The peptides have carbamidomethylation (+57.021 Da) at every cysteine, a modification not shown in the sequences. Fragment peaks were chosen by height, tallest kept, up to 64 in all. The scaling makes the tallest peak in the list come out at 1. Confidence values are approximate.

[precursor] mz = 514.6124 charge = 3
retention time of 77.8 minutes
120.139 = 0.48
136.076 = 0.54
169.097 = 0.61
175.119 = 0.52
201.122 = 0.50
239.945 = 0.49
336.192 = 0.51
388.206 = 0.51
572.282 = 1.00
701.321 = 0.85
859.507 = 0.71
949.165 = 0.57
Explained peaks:
* 175.119 = y1
* 572.282 = y4
* 701.321 = y5
* 388.206 = b3
* 136.076 = imm. Y
Possible sequences:
1) LHHILGGIEAYYR: very likely
PTMs: none
Formula: C72H108N20O18
Theoretical neutral mass: 1540.8150 Da
Precursor error: +0.2 ppm
Order not fixed by the main ion series: L1-H3, I4-I8, A10-Y12

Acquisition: Origin (species): Microbacterium sp. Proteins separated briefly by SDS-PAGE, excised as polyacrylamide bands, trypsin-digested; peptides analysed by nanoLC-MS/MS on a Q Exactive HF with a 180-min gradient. Enzyme: trypsin. Measured on Q Exactive HF.